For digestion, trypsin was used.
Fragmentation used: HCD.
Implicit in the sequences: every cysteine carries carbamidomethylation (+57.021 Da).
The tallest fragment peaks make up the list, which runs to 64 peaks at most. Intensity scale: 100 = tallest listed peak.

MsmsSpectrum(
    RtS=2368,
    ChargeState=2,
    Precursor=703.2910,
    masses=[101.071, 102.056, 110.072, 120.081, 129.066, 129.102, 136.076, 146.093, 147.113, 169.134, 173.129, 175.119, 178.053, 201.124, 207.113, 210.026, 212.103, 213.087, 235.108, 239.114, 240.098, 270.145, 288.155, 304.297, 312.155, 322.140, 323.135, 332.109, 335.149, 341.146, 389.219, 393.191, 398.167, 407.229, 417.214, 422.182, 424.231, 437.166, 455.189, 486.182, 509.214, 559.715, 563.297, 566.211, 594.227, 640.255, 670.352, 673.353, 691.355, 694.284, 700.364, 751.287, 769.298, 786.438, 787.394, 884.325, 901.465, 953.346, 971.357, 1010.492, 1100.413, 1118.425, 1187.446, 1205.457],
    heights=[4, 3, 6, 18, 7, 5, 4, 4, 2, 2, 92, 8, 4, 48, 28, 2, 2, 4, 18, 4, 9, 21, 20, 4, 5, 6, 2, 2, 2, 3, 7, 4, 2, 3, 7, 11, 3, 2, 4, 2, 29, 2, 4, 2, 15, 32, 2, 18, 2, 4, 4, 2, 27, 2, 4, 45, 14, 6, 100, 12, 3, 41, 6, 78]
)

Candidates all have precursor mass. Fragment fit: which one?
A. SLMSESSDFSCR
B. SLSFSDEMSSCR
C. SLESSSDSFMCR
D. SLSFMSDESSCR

B, SLSFSDEMSSCR. Matched b and y ion counts: 5 for A, 14 for B, 4 for C and 11 for D.

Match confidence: 0.99
Explained peaks: 971.357 y8, 173.129 a2, 1205.457 y10, 201.124 b2, 884.325 y7, 1118.425 y9, 640.255 y5, 509.214 y4, 207.113 int. SF-CO, 769.298 y6, 270.145 b3-H2O, 288.155 b3, 120.081 immonium F, 235.108 int. SF, 594.227 y10-H2O²⁺, 422.182 y3, 175.119 y1, 417.214 b4-H2O, 322.140 int. SFS, 953.346 y8-H2O, 1187.446 y10-H2O, 694.284 p-H2O²⁺, 1100.413 y9-H2O, 102.056 immonium E, 335.149 y2, 559.715 y9²⁺, 751.287 y6-H2O, 486.182 y8²⁺, 332.109 int. SDE, 437.166 int. SFSD